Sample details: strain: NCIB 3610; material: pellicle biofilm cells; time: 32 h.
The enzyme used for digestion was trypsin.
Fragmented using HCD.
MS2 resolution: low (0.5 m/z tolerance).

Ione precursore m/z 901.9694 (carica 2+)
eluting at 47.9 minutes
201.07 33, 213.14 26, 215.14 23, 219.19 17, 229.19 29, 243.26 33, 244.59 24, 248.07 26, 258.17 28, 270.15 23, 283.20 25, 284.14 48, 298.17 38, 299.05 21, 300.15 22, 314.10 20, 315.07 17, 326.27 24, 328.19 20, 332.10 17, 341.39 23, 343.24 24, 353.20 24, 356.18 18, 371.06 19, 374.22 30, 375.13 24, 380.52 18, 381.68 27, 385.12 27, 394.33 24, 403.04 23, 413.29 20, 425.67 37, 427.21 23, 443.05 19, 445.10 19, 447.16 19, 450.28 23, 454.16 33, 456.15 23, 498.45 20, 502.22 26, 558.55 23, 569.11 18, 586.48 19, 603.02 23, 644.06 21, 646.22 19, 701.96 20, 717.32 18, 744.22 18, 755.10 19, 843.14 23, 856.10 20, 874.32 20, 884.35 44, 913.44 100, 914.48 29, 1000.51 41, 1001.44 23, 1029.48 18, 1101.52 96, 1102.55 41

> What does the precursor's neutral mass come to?
Applying (m/z − 1.00728) × 2 yields 1801.924 Da.

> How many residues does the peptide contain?
It has 17 residues.

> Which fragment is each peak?
717.32 y(6)+ | 913.44 y(8)+ | 1000.51 y(9)+ | 1101.52 y(10)+ | 284.14 b(3)+ | 371.06 b(4)+ | 502.22 b(5)+ | 258.17 y(2)-H2O+ | 353.20 b(4)-H2O+ | 914.48 y(8)+ iso1 | 1001.44 y(9)+ iso1 | 1102.55 y(10)+ iso1

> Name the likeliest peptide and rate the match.
ADPSMSLTSPVLQTVTR - very high

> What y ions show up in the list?
y6, y8, y9 and y10.